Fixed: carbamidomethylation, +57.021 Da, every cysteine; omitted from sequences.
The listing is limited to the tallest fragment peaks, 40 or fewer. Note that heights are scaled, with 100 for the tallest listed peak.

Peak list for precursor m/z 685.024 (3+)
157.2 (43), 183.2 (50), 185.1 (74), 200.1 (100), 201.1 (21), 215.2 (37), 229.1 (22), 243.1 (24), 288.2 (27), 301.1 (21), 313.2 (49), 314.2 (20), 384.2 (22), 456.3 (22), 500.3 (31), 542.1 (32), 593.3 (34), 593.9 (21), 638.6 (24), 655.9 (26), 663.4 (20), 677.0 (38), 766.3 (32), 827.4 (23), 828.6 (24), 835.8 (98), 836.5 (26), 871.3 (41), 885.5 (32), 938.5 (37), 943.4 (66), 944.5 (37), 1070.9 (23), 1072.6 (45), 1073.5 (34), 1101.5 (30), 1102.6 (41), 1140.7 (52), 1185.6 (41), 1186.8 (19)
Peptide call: AQIAPMVQLYTAEHPLDR
Probability: 90%
Elemental formula: C91H145N25O27S | Matched intensity: 33% | Cleavages seen: 7 of 17 | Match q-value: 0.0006 | Organism: Methylorubrum extorquens
Annotated peaks: y1-H2O or b3 2+ 157.2; b2 200.1; b3 313.2; b4 384.2; y4 500.3; y6 766.3; y14 2+ 835.8; y15 2+ 871.3; y8 938.5; y9 1101.5

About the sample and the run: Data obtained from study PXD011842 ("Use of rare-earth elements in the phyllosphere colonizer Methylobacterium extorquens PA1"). The specimen is from Methylorubrum extorquens PA1. Recorded for this sample: strain: PA1; material: bacterial cells. Cleaved with trypsin. Measured on Orbitrap Fusion (HCD). MS2 resolution: low (0.5 m/z tolerance).